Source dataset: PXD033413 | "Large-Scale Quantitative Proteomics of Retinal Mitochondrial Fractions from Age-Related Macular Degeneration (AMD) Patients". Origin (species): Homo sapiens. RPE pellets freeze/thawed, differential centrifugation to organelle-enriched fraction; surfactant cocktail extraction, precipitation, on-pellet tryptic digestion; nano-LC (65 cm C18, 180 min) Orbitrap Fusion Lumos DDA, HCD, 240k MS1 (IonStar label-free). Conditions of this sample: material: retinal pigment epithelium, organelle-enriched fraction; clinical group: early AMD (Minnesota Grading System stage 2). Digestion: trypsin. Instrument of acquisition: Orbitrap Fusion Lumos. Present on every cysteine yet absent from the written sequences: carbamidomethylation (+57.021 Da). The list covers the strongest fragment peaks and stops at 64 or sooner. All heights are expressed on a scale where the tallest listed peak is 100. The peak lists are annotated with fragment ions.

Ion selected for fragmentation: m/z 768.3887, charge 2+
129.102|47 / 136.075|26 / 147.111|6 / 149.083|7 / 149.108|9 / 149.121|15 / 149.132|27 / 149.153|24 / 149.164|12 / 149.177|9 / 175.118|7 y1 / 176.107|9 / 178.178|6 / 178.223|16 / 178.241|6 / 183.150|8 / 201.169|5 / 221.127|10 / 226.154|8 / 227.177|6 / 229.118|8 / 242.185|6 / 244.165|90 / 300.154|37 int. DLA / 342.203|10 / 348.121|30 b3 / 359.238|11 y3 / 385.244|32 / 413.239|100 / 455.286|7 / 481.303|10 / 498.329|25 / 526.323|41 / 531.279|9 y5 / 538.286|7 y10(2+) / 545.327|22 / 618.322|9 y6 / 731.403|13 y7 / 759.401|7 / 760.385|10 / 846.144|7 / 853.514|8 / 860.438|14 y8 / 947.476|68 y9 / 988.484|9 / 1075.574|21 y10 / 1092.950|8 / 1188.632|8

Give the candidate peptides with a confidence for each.
MTDLKSEISGDLAR [99%]

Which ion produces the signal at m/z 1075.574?
At m/z 1075.574: y10, corresponding to the last 10 residues (KSEISGDLAR), charge 1+.

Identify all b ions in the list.
b3.

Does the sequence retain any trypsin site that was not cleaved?
The chain stayed uncut after K5, which makes 1.

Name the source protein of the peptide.
Annexin A6 (ANXA6, P08133), residues 414 to 427.